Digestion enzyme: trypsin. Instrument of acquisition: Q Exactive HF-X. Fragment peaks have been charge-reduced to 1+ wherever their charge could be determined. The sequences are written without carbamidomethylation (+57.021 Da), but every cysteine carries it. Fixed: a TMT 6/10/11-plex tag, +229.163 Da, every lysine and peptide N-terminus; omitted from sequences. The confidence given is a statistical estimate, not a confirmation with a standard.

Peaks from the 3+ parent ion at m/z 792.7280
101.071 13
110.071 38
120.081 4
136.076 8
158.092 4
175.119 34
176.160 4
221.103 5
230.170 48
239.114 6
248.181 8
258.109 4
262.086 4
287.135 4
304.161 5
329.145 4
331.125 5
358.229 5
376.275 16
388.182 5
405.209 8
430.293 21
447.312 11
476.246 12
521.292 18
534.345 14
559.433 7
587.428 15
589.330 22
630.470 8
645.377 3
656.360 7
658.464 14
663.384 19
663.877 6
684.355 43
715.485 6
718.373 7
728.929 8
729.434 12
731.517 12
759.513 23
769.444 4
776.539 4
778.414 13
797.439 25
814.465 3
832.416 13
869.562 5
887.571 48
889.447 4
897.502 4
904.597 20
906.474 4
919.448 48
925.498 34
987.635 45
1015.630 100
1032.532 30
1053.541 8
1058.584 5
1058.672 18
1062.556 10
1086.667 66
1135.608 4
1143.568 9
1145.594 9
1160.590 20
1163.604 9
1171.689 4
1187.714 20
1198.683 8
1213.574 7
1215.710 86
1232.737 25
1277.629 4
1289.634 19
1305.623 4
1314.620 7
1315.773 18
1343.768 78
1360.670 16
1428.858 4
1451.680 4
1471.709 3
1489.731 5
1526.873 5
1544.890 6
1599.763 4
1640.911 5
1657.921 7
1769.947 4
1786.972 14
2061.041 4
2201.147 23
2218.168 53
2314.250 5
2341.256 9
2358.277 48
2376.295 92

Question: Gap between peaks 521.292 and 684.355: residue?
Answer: The gap equals 163.063 and corresponds to tyrosine (Y), which has a residue mass of 163.063.

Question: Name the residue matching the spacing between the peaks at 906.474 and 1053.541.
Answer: With a residue mass of 147.068, phenylalanine (F) matches the gap of 147.067.

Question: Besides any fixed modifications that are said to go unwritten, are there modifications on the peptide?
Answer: Modifications to report: none.

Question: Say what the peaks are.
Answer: 376.275: y1 +K | 447.312: y2 +A | 534.345: y3 +S | 663.384: y4 +E | 778.414: y5 +D | 906.474: y6 +Q | 1053.541: y7 +F | 1213.574: y8 +C | 1314.620: y9 +T | 1451.680: y10 +H | 358.229: b2 +GA | 521.292: b3 +Y | 684.355: b4 +Y | 797.439: b5 +I | 925.498: b6 +Q | 1062.556: b7 +H | 1163.604: b8 +T | 645.377: y4-H2O | 889.447: y6-NH3 | 919.448: y13-H2O^2+ | 1145.594: b8-H2O | 1305.623: b9-H2O | 656.360: a4 | 769.444: a5 | 897.502: a6 | 1135.608: a8 | 101.071: imm(Q) | 110.071: imm(H) | 120.081: imm(F) | 136.076: imm(Y) | 230.170: tag ion

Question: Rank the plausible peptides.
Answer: GAYYIQHTCFQDESAK - near certain

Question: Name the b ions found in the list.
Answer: b2, b3, b4, b5, b6, b7 and b8.

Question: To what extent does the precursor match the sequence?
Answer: Using the theoretical m/z of 792.7280, one obtains an error of 0.0 ppm.

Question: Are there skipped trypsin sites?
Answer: No missed sites.